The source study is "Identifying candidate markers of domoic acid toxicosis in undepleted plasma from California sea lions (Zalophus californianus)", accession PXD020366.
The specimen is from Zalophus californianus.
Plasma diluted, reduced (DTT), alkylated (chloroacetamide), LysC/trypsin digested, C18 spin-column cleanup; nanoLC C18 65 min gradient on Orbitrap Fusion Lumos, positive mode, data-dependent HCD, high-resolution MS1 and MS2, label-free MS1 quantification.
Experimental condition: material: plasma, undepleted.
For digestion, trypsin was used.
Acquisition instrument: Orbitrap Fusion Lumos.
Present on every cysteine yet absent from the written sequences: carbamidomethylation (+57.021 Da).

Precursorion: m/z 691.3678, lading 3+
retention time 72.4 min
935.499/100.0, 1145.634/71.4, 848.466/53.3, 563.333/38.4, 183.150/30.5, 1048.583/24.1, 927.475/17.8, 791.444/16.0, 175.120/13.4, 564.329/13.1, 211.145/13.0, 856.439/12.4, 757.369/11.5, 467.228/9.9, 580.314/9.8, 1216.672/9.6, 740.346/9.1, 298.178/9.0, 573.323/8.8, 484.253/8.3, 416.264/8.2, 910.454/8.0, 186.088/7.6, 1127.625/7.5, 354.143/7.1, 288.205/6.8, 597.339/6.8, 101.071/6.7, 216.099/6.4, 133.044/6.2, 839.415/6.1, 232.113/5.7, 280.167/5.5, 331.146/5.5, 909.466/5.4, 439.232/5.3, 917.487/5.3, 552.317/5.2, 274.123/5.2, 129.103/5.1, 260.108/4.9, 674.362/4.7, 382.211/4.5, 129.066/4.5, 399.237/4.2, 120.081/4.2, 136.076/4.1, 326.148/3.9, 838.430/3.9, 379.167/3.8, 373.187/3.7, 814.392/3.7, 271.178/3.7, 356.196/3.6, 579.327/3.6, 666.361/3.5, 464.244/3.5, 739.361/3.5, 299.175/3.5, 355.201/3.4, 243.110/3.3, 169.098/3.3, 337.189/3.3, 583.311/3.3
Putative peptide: GAGANLLCVAPLSGVEFQLR
Certainty: confident
Also possible: nothing close
Modifications: only the fixed ones | Formula: C91H150N26O27S | Calculated monoisotopic mass: 2071.0884 Da | Share of listed intensity explained: 90% | Bond coverage: 15 of 19 | Protein: Alpha-1B-glycoprotein (A1BG, A0A6P9F6J9) | Position in protein: 91-110 | Organism: Zalophus californianus | Order taken from the database: G1-A2, A4-L6, V15-E16
Assignments: y8 935.499; y10 1145.634; y7 848.466; y4 563.333; int. PL-CO 183.150; y9 1048.583; b10 927.475; y6 791.444; y1 175.120; int. PL 211.145; b9 856.439; b8 757.369; b6-NH3 467.228; b7-NH3 580.314; y11 1216.672; b8-NH3 740.346; int. PLS 298.178; y10++ 573.323; b6 484.253; y3 416.264; b10-NH3 910.454; b3 186.088; y10-H2O 1127.625; b5-NH3 354.143; y2 288.205; b7 597.339; a2 101.071; immonium C(cam) 133.044; b9-NH3 839.415; int. CV-CO 232.113; int. PLS-H2O 280.167; int. CVA 331.146; b10-H2O 909.466; y8-H2O 917.487; int. LC 274.123; int. CV 260.108; y5-H2O 674.362; b2 129.066; y3-NH3 399.237; immonium F 120.081; b9-H2O 838.430; y2-NH3 271.178; int. GANL 356.196; b7-H2O 579.327; b8-H2O 739.361; int. ANL 299.175; int. PLSG 355.201; int. GAN 243.110; int. AP 169.098; int. PLSGVE 583.311